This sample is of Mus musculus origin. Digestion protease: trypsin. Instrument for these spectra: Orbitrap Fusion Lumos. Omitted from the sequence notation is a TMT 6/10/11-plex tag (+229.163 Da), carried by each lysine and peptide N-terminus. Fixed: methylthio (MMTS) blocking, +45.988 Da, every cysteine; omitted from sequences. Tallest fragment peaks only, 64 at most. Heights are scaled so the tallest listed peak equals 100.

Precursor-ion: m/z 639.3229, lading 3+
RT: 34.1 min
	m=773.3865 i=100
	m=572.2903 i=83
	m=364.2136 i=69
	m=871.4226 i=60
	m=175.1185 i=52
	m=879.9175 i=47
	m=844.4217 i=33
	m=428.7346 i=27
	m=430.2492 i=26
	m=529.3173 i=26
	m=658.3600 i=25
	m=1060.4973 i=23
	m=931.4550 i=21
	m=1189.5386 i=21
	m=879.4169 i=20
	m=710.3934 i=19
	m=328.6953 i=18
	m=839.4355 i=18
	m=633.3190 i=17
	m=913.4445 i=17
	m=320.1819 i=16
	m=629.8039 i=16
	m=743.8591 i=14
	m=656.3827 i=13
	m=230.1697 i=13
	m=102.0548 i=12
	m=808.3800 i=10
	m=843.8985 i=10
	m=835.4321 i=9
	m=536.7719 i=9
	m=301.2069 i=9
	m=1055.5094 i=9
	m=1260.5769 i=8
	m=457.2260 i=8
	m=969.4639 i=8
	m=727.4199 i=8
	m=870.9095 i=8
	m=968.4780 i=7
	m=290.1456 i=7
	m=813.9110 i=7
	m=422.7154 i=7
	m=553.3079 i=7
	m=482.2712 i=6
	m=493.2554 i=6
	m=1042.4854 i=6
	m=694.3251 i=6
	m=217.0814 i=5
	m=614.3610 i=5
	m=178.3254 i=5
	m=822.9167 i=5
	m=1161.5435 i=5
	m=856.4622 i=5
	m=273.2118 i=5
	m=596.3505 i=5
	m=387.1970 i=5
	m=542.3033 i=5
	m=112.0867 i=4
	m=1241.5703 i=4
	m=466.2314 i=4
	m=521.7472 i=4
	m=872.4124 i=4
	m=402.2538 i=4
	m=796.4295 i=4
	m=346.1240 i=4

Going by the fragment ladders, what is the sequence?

Precursor neutral mass is 1914.947 Da (m/z 639.3229, charge state 3+).

y ladder (C-terminus first), start = water + proton (19.018):
y1 175.1185: +156.1007 = R
y2 290.1456: +115.0271 = D
y ion 656.3827: +366.2371 = a gap of unknown composition
y ion 727.4199: +71.0372 = A
y ion 856.4622: +129.0423 = E
Final y -> MH+: 1059.49 = a gap of unknown composition

b series, N-terminal residue first, counted from a proton (1.007):
b1 301.2069: +300.1996 = A with the terminal +229.16
b2 430.2492: +129.0423 = E
b3 529.3173: +99.0681 = V
b4 658.3600: +129.0427 = E
b5 773.3865: +115.0265 = D
b6 844.4217: +71.0352 = A
b7 931.4550: +87.0333 = S
b8 1060.4973: +129.0423 = E
b9 1189.5386: +129.0413 = E
b10 1260.5769: +71.0383 = A

Combined: AEVEDASEEA[366.2371 Da]DR. These steps give only the mass of each gap.

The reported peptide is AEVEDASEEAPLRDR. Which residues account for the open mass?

366.2371 Da is PLR, whose residues add up to 366.238.
Whole peptide: calculated 1914.949 Da, measured 1914.947.

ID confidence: very high, 99%
Assigned peaks: b_5 at 773.39 | y_10²⁺ at 572.29 | y_6²⁺ at 364.21 | b_14²⁺ at 871.42 | y_1 at 175.12 | b_6 at 844.42 | y_7²⁺ at 428.73 | b_2 at 430.25 | b_3 at 529.32 | b_4 at 658.36 | b_8 at 1060.50 | b_7 at 931.46 | b_9 at 1189.54 | y_6-NH3 at 710.39 | y_5²⁺ at 328.70 | y_7-NH3 at 839.44 | parent-H2O³⁺ at 633.32 | b_7-H2O at 913.44 | y_5-NH3²⁺ at 320.18 | y_11²⁺ at 629.80 | y_13²⁺ at 743.86 | y_5 at 656.38 | intact tag at 230.17 | imm(E) at 102.05 | y_14²⁺ at 808.38 | y_9²⁺ at 536.77 | b_1 at 301.21 | y_9-NH3 at 1055.51 | b_10 at 1260.58 | y_6 at 727.42 | y_8-NH3 at 968.48 | y_2 at 290.15 | b_13²⁺ at 813.91 | internal PLRD at 482.27 | y_8²⁺ at 493.26 | b_8-H2O at 1042.49 | y_12²⁺ at 694.33 | internal SE at 217.08 | a_9 at 1161.54 | y_7 at 856.46 | a_1 at 273.21 | y_4-NH3 at 542.30 | imm(R-NH3) at 112.09 | y_11-NH3 at 1241.57 | a_2 at 402.25 | internal SEE at 346.12